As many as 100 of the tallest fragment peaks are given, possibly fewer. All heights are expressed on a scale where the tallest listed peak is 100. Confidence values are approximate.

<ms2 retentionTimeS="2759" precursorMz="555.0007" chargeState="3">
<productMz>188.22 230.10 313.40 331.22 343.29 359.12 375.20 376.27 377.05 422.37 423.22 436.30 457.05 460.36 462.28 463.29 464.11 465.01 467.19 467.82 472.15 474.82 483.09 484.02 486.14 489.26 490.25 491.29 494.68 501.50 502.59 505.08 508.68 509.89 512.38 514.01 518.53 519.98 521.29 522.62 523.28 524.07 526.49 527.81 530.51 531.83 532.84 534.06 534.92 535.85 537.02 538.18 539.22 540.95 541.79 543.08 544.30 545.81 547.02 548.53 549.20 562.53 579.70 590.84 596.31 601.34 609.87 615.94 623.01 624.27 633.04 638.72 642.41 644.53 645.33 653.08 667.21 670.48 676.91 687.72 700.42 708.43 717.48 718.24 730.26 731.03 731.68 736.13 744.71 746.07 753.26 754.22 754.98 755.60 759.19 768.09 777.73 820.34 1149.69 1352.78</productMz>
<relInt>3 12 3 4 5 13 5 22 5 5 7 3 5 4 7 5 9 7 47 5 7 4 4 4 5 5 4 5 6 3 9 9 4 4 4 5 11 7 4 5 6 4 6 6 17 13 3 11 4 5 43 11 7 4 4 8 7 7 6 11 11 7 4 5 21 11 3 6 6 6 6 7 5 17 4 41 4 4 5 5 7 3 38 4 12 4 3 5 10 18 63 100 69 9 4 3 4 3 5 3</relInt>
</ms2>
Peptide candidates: {"(+229.16)-ELEEAK(+229.16)EK(+229.16)": "almost certain"}
Modified residues: a TMT 6/10/11-plex tag on the N-terminus, a TMT 6/10/11-plex tag on K6 and a TMT 6/10/11-plex tag on K8 | Chemical formula: C65[13C]12H130N13[15N]3O23 | Mass error: -0.3 ppm | Backbone bonds with an ion: 6 of 7 | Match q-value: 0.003 | From protein: Nuclear cap-binding protein subunit 1 (NCBP1, Q09161) | Protein positions: 658-665 | Protein's organism: Homo sapiens | Order not shown by the fragments: A5-K6
Fragment ions: 331.22 (a1), 359.12 (b1), 376.27 (y1), 467.19 (y4^2), 472.15 (b2), 505.08 (y2), 531.83 (y5^2), 549.20 (precursor-H2O^3), 596.31 (y6^2), 601.34 (b3), 644.53 (b7^2), 653.08 (y7^2), 730.26 (b4)

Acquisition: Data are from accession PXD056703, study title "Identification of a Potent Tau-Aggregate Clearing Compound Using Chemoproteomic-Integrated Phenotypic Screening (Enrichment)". Taxonomy: Homo sapiens. Sample conditions: strain: SH-SY5Y; material: cell lysate; extract: streptavidin enrichment of probe-labelled proteins. Proteolytic enzyme: trypsin. Data were collected with CID fragmentation on Orbitrap Fusion Lumos. Expect fragment mass errors of up to 0.5 m/z.